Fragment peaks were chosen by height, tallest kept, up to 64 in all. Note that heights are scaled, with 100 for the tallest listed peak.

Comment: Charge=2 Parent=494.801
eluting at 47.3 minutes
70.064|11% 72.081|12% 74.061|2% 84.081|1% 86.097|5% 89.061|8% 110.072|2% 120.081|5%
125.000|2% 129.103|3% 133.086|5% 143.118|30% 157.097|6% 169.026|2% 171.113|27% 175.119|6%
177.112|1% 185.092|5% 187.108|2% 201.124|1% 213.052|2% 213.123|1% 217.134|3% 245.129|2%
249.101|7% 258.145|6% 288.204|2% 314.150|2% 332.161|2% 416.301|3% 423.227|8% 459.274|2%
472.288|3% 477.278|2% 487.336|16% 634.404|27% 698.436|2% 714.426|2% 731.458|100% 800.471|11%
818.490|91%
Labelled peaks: 70.064 P immonium; 72.081 V immonium; 84.081 K-NH3 immonium; 86.097 L/I immonium; 120.081 F immonium; 143.118 a2; 157.097 SP-CO internal; 171.113 b2; 175.119 y1; 185.092 SP internal; 187.108 VS internal; 217.134 PF-CO internal; 245.129 PF internal; 258.145 b3; 288.204 y2; 314.150 SPF-H2O internal; 332.161 SPF internal; 416.301 y3; 487.336 y4; 634.404 y5; 714.426 y6-NH3; 731.458 y6; 800.471 y7-H2O; 818.490 y7
ID: AVSPFAKIR
P(correct): 99%
PTMs: none
Calculated mass: 987.5866 Da
Share of listed intensity explained: 88%
Bonds covered: 7 of 8
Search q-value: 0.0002
From protein: Phosphatidylinositide phosphatase SAC2 (INPP5F, Q9Y2H2)
Precursor neutral mass: 987.587 Da
Stretches of unproven order: A1-V2

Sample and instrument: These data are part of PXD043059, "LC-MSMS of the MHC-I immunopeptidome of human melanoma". The biological source of the sample is Homo sapiens. Recorded for this sample: extract: MHC class I immunoprecipitated peptides. No enzymatic digestion preceded the measurement of these peptides. Measured on orbitrap.